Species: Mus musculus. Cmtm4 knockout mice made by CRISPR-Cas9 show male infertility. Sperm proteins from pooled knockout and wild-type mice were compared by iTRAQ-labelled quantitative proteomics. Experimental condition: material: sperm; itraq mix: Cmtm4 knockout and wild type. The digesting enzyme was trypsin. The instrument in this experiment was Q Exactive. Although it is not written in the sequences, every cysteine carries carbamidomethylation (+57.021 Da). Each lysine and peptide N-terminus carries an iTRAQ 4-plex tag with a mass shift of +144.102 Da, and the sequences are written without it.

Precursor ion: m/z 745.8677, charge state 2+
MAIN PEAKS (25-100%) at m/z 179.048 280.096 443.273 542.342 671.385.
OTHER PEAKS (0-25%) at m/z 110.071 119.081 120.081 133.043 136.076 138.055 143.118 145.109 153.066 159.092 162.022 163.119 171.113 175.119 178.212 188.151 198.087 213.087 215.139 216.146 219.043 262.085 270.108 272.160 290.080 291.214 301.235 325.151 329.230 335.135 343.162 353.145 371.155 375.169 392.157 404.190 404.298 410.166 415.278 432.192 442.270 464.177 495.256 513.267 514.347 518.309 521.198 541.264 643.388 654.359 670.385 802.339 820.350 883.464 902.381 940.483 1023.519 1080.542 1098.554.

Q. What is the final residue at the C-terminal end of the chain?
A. It is cysteine (C).

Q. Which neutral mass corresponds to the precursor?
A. Evaluating 2 × (m/z − 1.00728) gives 1489.721 Da.

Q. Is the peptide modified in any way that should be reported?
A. None.

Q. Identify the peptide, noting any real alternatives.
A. {"ALNVEPDGTGLTC": "99%"}

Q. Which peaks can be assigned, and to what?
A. {"671.385": "b5+", "443.273": "b3+", "179.048": "y1+", "280.096": "y2+", "542.342": "b4+", "514.347": "a4+", "329.230": "b2+", "216.146": "b1+", "145.109": "tag ion", "262.085": "y2-H2O+", "133.043": "immonium C(cam)", "415.278": "a3+", "270.108": "internal PDG", "643.388": "a5+", "188.151": "a1+", "1098.554": "b10+", "213.087": "internal PD", "272.160": "internal TGL", "654.359": "b5-NH3+", "883.464": "b7+", "375.169": "y3-H2O+", "432.192": "y4-H2O+", "143.118": "internal GL-CO", "301.235": "a2+", "215.139": "internal LT", "820.350": "y8+", "541.264": "internal PDGTGL", "802.339": "y8-H2O+", "1080.542": "b10-H2O+", "1023.519": "b9-H2O+", "343.162": "internal NVE", "940.483": "b8+", "371.155": "internal PDGT", "325.151": "internal NVE-H2O", "171.113": "internal GL"}

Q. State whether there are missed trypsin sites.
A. No missed sites.

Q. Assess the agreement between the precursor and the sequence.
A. The calculated m/z comes out at 745.8675, for an error of +0.3 ppm.